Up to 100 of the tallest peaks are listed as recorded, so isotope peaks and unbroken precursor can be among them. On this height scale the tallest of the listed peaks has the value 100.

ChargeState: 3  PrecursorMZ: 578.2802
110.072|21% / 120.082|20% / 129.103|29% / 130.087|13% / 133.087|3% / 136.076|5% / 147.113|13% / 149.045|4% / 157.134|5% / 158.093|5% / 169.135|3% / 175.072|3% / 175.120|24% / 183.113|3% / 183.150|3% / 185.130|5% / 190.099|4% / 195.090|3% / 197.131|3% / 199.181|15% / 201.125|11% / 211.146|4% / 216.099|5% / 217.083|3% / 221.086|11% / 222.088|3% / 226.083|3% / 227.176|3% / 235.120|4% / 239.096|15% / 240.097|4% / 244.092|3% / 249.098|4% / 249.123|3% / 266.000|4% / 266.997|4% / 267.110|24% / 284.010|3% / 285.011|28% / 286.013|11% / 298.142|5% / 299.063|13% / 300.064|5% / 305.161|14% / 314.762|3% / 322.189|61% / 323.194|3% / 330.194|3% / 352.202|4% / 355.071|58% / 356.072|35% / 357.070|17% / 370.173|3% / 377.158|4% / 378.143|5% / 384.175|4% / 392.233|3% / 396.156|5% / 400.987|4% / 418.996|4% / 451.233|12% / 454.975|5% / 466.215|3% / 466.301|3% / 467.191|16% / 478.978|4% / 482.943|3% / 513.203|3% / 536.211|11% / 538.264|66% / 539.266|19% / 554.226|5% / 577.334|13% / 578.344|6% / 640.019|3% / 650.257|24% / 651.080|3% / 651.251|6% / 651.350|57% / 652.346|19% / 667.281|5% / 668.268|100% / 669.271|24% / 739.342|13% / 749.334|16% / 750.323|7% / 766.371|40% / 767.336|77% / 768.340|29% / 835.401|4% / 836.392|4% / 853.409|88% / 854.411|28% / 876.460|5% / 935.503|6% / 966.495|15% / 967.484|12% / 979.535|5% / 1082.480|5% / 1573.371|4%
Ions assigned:
175.120  y1 +R
322.189  y2 +F
451.233  y3 +E
538.264  y4 +S
651.350  y5 +I
766.371  y6 +D
853.409  y7 +S
966.495  y8 +L
267.110  b2 +HE
396.156  b3 +Q(+0.98)
467.191  b4 +A
554.226  b5 +S
668.268  b6 +N
767.336  b7 +V
384.175  b7(2+)
1082.480  b10 +LSD
158.093  y1-NH3
305.161  y2-NH3
835.401  y7-H2O
249.098  b2-H2O
378.143  b3-H2O
536.211  b5-H2O
650.257  b6-H2O
739.342  a7
183.113  int. LS-H2O
201.125  int. LS
217.083  int. SE
110.072  imm. H
120.082  imm. F
323.194  y2+i
539.266  y4+i
669.271  b6+i
768.340  b7+i
854.411  y7+i
Peptide matches:
- HEQ(+0.98)ASNVLSDISEFR (confident)
Formula: C73H113N21O28
Calculated mass: 1731.8064 Da
Species: Homo sapiens

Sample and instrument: The sample is from Homo sapiens. The enzyme used for digestion was trypsin. Fragmentation method: HCD.